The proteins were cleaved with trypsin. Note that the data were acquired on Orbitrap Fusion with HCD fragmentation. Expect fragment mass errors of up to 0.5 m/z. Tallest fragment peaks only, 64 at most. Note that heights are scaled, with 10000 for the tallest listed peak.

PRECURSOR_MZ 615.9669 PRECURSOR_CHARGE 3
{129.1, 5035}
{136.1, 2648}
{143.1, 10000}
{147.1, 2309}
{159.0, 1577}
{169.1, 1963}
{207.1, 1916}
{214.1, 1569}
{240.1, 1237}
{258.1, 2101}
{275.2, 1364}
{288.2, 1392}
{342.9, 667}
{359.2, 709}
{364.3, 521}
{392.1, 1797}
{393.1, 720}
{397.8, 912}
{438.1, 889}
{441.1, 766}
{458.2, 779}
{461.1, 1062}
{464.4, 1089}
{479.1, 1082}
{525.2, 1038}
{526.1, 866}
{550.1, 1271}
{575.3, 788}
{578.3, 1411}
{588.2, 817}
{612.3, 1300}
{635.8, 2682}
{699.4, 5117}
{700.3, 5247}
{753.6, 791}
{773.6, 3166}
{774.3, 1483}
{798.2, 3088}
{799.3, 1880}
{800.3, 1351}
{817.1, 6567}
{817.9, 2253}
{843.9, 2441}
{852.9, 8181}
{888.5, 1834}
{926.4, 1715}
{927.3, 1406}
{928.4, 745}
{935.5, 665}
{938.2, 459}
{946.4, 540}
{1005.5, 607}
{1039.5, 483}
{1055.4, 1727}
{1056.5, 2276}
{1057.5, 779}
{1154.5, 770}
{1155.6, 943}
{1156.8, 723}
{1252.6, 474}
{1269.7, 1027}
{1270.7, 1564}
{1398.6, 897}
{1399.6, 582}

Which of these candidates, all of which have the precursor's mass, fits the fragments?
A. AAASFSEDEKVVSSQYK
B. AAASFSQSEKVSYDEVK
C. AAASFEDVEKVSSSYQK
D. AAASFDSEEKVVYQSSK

C

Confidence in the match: 0.99
Labelled peaks: y1-H2O at 129.1; imm(Y) at 136.1; b2 at 143.1; y1 at 147.1; b3 at 214.1; y2-NH3 at 258.1; y2 at 275.2; y3 at 438.1; b9²⁺ or y12-H2O³⁺ at 461.1; y4 at 525.2; y5 at 612.3; y11²⁺ at 635.8; y6 at 699.4; y12²⁺ at 700.3; y13²⁺ at 773.6; y7 at 798.2; y7 13C at 799.3; y14²⁺ at 817.1; y15²⁺ at 852.9; y8 at 926.4; y9 at 1055.4; y10 at 1154.5; y11-NH3 at 1252.6; y11 at 1269.7; y12 at 1398.6; y12 13C at 1399.6